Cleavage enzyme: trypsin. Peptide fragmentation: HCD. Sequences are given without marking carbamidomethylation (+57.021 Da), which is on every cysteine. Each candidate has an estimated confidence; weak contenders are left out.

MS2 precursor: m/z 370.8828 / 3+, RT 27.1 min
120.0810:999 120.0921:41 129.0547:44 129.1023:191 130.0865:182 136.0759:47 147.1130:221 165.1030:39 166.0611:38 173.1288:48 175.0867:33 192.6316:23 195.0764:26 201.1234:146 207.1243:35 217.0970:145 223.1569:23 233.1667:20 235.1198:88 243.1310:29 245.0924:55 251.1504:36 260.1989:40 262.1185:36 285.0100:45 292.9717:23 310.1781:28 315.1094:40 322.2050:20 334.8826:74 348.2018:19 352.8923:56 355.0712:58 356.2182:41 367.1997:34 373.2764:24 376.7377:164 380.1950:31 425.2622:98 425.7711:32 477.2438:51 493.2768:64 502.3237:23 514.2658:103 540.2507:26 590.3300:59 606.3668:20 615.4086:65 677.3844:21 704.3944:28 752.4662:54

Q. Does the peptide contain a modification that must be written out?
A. No modifications to list.

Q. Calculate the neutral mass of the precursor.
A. 1109.627 Da, obtained as 3 × (m/z − 1.00728).

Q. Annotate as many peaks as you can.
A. {"y1 +K": 147.1130, "y2 +I": 260.1989, "y4 +EI": 502.3237, "y5 +L": 615.4086, "y6 +H": 752.4662, "y6++": 376.7377, "y7++ +P": 425.2622, "b2 +FN": 262.1185, "y1-H2O": 129.1023, "y1-NH3": 130.0865, "b2-NH3": 245.0924, "int. PH-CO": 207.1243, "int. HL-CO": 223.1569, "int. PH": 235.1198, "int. HL": 251.1504, "int. PHL": 348.2018, "int. LEI": 356.2182, "int. HLE": 380.1950, "int. PHLE": 477.2438, "int. HLEI": 493.2768, "int. PHLEI": 590.3300, "imm(F)": 120.0810}

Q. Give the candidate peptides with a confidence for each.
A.
1) FNPHLEIIK	firm, 99%

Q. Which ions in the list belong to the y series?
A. y1, y2, y4, y5, y6 and y7.

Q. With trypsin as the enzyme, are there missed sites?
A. The peptide contains none.